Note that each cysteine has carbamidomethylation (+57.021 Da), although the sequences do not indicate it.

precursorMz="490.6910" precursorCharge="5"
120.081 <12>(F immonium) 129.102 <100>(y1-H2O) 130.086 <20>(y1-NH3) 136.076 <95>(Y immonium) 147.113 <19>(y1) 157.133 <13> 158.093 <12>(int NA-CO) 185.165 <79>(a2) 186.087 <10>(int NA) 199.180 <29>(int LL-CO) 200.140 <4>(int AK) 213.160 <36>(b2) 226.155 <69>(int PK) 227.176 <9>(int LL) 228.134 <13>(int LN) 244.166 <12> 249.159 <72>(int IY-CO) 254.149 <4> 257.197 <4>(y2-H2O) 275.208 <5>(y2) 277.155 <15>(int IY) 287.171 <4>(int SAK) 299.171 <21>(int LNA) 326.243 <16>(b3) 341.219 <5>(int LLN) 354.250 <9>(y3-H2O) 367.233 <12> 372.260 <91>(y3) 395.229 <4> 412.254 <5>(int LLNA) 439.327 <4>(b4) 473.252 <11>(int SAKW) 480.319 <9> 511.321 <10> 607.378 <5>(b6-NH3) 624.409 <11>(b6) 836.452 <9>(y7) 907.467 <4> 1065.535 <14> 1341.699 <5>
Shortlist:
1. LVLLNAIYLSAKWKTTFDPKK (confidence 90%)
Modifications: none; Chemical formula: C118H189N27O29; Monoisotopic mass: 2448.4145 Da; Explained intensity: 90%; Protein match: Plasma protease C1 inhibitor (SERPING1, P05155); Protein positions: 287-307; Protein's organism: Homo sapiens; Observed mass: 2448.419 Da; Order taken from the database: L1-V2, N5-A6, I7-K14, T15-D18

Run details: The origin of the sample is Homo sapiens. The digesting enzyme was trypsin. Fragmentation type: HCD.